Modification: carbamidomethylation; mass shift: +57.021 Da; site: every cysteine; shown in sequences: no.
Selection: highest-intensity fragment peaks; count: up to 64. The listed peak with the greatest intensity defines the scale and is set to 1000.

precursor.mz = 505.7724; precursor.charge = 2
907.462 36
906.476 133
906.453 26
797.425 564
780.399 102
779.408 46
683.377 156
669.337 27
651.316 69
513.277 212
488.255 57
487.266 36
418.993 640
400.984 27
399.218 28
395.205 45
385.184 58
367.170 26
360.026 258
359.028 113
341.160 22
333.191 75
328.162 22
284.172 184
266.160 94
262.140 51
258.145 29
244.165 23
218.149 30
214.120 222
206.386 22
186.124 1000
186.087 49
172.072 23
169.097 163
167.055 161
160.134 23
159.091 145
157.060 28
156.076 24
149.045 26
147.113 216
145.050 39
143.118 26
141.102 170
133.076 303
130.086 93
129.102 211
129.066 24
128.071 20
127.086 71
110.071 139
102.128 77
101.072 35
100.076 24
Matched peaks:
- 147.113: y1 +K
- 284.172: y2 +H
- 513.277: y4 +TQ
- 683.377: y6 +GI
- 797.425: y7 +N
- 399.218: y7^2+
- 214.120: b2 +NV
- 328.162: b3 +N
- 385.184: b4 +G
- 129.102: y1-H2O
- 130.086: y1-NH3
- 266.160: y2-H2O
- 395.205: y3-NH3
- 333.191: y6-H2O^2+
- 779.408: y7-H2O
- 780.399: y7-NH3
- 367.170: b4-H2O
- 186.124: a2
- 172.072: NG internal
- 101.072: imm(Q)
- 110.071: imm(H)
Suggested sequence: NVNGITQHK (confidence 0.99)
Calculated mass: 1009.5305 Da; Cleavages seen: 6 of 8; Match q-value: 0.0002; Observed mass: 1009.530 Da

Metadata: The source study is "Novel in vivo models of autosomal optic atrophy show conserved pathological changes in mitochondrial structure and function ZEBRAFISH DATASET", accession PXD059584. The material is from Danio rerio. Sample details: material: larval heads. Enzyme used for proteolysis: trypsin. The peptides were measured on Q Exactive. Processing: isotope clusters collapsed and converted to charge 1; other peaks left as measured.